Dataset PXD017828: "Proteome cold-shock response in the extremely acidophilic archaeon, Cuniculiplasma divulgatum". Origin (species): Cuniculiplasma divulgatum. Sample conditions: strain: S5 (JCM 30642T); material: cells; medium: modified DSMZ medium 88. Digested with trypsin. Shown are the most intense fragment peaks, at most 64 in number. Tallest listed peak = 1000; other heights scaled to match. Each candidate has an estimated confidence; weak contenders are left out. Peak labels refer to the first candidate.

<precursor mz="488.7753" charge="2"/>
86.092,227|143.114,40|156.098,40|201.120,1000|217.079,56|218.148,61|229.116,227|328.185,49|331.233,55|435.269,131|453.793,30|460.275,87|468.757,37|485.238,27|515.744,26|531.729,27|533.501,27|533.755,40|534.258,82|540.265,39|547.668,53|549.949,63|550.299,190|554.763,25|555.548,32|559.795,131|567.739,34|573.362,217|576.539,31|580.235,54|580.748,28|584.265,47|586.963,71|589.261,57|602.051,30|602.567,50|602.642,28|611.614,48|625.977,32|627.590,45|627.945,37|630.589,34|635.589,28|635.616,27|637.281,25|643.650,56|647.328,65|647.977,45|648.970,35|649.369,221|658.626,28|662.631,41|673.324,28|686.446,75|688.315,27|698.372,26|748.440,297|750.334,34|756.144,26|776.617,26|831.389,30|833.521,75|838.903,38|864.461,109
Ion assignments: y3 +IFR at 435.269 | y4 +D at 550.299 | y5 +V at 649.369 | y6 +V at 748.440 | b2 +ID at 229.116 | b3 +V at 328.185 | a2 at 201.120
Assignment: IDVVDIFR [0.98]
Modified residues: none
Chemical formula: C45H73N11O13
Calculated monoisotopic mass: 975.5389 Da
Precursor mass error: -3.0 ppm
Explained intensity: 42%
Bond coverage: 4 of 7
Source protein: Predicted CoA-binding protein (CPM_0247, A0A1N5SME1)
Organism: Cuniculiplasma divulgatum
Precursor neutral mass: 975.536 Da
Order taken from the database: I1-D2, I6-R8